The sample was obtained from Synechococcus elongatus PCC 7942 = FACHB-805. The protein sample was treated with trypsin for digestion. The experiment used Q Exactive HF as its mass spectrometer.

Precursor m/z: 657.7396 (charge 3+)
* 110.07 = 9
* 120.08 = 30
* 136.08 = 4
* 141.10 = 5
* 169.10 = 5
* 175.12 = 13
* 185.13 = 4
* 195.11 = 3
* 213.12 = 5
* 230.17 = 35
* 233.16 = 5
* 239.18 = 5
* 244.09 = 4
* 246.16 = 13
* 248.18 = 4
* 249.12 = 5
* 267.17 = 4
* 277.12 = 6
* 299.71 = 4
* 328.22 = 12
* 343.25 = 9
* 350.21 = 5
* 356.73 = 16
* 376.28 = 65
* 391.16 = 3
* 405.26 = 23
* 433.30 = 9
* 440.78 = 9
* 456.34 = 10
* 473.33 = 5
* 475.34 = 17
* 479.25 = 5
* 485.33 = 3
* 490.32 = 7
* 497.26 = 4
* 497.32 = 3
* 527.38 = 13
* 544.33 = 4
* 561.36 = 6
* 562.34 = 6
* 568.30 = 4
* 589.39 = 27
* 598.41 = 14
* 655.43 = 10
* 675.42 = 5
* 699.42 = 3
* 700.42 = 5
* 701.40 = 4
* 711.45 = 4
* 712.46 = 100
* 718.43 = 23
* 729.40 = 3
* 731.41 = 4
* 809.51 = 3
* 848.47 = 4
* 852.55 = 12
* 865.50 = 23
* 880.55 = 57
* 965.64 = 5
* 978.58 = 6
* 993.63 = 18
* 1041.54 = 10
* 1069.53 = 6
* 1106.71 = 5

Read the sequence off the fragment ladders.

With a charge of 3+, the precursor at m/z 657.7396 amounts to 1970.197 Da as a neutral molecule.

y series, read from the C-terminus, beginning at water plus a proton (19.018):
y1 376.28: +357.26 = K(+229.16)
y2 475.34: +99.06 = V
y3 589.39: +114.05 = N
y4 718.43: +129.04 = E
y5 865.50: +147.07 = F
y6 978.58: +113.08 = L/I
Subtract the last y ion from the whole peptide (MH+): 992.62 = an unread stretch

The b-ion series, read from the N-terminus, with a start of 1.007 (one proton):
b1 343.25: +342.24 = L/I with the terminal +229.16
b2 456.34: +113.09 = L/I
b3 527.38: +71.04 = A
b4 598.41: +71.03 = A
b5 655.43: +57.02 = G
b6 712.46: +57.03 = G
b7 809.51: +97.05 = P
b8 880.55: +71.04 = A
b9 993.63: +113.08 = L/I
b10 1106.71: +113.08 = L/I

The peptide in the match is (tmt)-LLAAGGPALLFENVK(tmt), at 1970.197 Da by calculation. The ladders do not distinguish L from I.

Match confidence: almost certain, 99%
Ion assignments: {"imm F": 120.08, "internal-PA-CO": 141.10, "internal-PA": 169.10, "internal-LA": 185.13, "intact tag": 230.17, "internal-EN": 244.09, "internal-FE-CO": 249.12, "internal-FE": 277.12, "b1": 343.25, "y1": 376.28, "internal-FEN": 391.16, "b2": 456.34, "y2": 475.34, "b3": 527.38, "y3": 589.39, "b4": 598.41, "b5": 655.43, "y4-H2O": 700.42, "y4-NH3": 701.40, "b6": 712.46, "y4": 718.43, "b7": 809.51, "y5-NH3": 848.47, "a8": 852.55, "y5": 865.50, "b8": 880.55, "a9": 965.64, "y6": 978.58, "b9": 993.63, "b10": 1106.71}